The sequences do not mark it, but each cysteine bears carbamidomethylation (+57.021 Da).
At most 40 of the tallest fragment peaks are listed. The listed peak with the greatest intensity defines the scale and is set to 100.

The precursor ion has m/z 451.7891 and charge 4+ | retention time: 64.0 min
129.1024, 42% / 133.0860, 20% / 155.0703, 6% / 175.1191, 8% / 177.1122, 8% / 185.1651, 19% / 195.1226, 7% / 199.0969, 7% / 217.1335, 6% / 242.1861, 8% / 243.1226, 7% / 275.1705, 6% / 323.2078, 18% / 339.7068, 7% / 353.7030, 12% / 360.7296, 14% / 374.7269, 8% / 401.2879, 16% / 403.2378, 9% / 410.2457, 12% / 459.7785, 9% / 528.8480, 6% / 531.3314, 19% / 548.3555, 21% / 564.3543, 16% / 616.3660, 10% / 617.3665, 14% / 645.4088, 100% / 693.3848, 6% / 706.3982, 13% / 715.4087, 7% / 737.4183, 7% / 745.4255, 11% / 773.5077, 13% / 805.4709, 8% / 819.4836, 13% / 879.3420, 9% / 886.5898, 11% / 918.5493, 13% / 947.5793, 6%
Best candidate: LVERLHAVLKPFLLR - almost certain
Molecular formula: C86H146N24O18 | Monoisotopic mass: 1803.1247 Da | Matched intensity: 56% | Observed mass: 1803.127 Da | Stretches of unproven order: E3-H6
Fragment assignments:
y1+: 175.12
a2+: 185.17
internal LK: 242.19
y5++: 323.21
b6++: 374.73
y3+: 401.29
b7++: 410.25
b8++: 459.78
y9++: 528.85
y13+++: 531.33
y4+: 548.36
y14+++: 564.35
y5+: 645.41
y6+: 773.51
b7+: 819.48
y7+: 886.59
b8+: 918.55

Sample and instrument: The specimen is from Homo sapiens. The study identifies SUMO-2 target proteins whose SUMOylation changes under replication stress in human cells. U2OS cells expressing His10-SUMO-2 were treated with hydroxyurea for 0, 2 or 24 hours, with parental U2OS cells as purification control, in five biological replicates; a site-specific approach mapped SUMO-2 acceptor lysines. Conditions of this sample: strain: U2OS; treatment: untreated; time: 0 h; extract: His10-SUMO-2 conjugate purification (denaturing). Enzyme used for proteolysis: trypsin. Method used for fragmentation: HCD.